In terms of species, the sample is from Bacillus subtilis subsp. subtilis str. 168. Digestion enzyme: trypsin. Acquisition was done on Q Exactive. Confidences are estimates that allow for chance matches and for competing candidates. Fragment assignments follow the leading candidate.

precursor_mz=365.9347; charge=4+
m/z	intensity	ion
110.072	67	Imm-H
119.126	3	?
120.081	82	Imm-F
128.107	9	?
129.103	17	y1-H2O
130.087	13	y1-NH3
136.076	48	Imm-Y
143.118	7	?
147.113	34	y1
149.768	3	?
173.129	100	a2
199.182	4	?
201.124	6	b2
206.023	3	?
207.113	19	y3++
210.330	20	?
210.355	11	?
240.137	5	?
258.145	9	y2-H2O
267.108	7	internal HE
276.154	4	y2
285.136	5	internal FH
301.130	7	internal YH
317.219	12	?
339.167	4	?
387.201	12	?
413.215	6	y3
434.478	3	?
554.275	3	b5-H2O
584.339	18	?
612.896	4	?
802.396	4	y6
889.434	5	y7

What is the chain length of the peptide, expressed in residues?
The peptide is 12 residues long.

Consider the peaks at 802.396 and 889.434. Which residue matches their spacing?
The spacing comes out at 87.038. That corresponds to serine (S), residue mass 87.032.

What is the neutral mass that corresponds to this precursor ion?
From (m/z − 1.00728) × 4 we get 1459.710 Da.

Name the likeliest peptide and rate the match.
SLAYHSLEFHEK
Assignment confidence: almost certain, 99%
Lower-ranked matches: n/a

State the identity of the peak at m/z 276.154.
The annotation at m/z 276.154 is y2, which stands for the last 2 residues (EK), charge 1+.

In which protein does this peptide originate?
Surfactin synthase subunit 1 (srfAA, P27206), residues 3526 to 3537.

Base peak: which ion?
m/z 173.129 is a2: the first 2 residues (SL), charge 1+, minus CO.